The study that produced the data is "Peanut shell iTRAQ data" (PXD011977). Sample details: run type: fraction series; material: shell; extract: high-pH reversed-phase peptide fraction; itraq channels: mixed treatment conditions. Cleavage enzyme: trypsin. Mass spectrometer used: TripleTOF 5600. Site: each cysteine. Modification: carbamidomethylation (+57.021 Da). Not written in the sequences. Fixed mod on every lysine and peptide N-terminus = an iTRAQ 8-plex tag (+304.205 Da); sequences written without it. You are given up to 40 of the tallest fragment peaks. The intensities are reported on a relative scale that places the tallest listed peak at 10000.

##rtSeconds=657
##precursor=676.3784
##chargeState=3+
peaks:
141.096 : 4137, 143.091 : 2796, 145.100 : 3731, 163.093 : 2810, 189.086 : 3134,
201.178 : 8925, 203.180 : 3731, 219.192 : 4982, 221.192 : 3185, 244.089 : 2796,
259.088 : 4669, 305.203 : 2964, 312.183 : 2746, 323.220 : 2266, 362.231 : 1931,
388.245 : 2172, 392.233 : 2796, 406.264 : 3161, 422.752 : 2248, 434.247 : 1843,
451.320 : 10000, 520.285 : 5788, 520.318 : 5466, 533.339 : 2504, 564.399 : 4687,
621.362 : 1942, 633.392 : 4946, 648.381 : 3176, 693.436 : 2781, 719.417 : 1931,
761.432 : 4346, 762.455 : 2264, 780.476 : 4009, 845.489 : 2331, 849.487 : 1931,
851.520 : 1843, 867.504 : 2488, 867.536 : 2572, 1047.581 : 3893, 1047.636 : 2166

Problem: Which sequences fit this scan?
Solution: SQLQTANEASEIK
Assignment confidence: firm

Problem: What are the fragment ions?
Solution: 451.320 = y1, 564.399 = y2, 633.392 = b3, 693.436 = y3, 761.432 = b4, 762.455 = y4-H2O, 780.476 = y4, 851.520 = y5, 1047.581 = b7

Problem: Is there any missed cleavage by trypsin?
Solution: None were missed.

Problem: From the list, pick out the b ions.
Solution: b3, b4 and b7.

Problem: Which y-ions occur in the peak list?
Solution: y1, y2, y3, y4 and y5.